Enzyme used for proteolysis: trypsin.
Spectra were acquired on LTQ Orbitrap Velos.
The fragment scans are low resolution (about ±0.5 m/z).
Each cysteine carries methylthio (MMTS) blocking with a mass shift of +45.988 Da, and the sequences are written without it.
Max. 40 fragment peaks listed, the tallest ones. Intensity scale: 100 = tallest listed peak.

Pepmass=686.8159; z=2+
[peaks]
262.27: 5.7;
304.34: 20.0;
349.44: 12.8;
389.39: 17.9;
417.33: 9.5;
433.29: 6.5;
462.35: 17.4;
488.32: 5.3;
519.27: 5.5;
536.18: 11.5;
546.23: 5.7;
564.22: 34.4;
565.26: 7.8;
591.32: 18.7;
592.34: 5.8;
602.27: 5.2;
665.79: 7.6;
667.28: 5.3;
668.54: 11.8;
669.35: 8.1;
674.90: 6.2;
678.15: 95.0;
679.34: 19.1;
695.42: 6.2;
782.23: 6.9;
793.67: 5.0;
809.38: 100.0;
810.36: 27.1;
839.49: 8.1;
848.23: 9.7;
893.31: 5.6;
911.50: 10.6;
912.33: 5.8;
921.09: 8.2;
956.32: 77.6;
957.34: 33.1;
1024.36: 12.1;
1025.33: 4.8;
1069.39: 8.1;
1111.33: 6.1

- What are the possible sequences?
    MGDLFMSELSSR (very high)

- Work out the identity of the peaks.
  262.27: y2
304.34: b3
349.44: y3
417.33: b4
462.35: y4
536.18: a5
546.23: b5-H2O
564.22: b5
565.26: b5+i
591.32: y5
592.34: y5+i
667.28: a6
695.42: b6
782.23: b7
809.38: y7
810.36: y7+i
893.31: b8-H2O
911.50: b8
912.33: b8+i
956.32: y8
957.34: y8+i
1024.36: b9
1025.33: b9+i
1069.39: y9
1111.33: b10